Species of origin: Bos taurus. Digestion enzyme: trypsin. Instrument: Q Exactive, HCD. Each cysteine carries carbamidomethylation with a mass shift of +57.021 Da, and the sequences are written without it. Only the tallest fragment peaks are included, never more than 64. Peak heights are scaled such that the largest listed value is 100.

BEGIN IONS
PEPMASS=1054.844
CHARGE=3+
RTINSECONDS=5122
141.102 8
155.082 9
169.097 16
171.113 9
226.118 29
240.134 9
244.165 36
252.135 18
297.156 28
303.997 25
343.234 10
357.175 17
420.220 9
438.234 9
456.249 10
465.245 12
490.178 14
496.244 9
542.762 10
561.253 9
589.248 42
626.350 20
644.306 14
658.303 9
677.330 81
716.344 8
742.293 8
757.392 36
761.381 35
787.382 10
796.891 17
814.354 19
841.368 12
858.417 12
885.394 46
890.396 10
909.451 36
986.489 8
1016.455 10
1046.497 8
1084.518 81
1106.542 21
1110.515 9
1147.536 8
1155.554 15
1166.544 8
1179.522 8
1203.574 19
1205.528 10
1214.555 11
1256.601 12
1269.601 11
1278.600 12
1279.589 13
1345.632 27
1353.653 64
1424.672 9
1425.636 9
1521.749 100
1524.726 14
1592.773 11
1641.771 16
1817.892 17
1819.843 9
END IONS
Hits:
- IQDVGLMPM(ox)GGMVPGAAPAPTAPEAAEEDVPK, 50%
- IQDVGLMPMGGM(ox)VPGAAPAPTAPEAAEEDVPK, 50%
Protein match: Large ribosomal subunit protein bL12m (MRPL12, Q7YR75)
Position in protein: 92-123
Species: Bos taurus
Neutral mass: 3161.510 Da
Assignments (top candidate): 244.165 y2 | 343.234 y3 | 716.344 y6 | 787.382 y7 | 858.417 y8 | 1084.518 y10 | 542.762 y10^2 | 1155.554 y11 | 1256.601 y12 | 1353.653 y13 | 677.330 y13^2 | 1424.672 y14 | 1521.749 y15 | 761.381 y15^2 | 1592.773 y16 | 796.891 y16^2 | 1817.892 y19 | 909.451 y19^2 | 1203.574 y25^2 | 357.175 b3 | 456.249 b4 | 626.350 b6 | 757.392 b7 | 1345.632 b13 | 1641.771 b17 | 438.234 b4-H2O | 496.244 b5-NH3 | 141.102 internal AP-CO | 155.082 internal PG | 169.097 internal AP | 171.113 internal GL | 226.118 internal PGA | 240.134 internal AAP | 297.156 internal PGAA | 465.245 internal PGAAPA | 490.178 internal PM(ox)GGM | 589.248 internal PM(ox)GGMV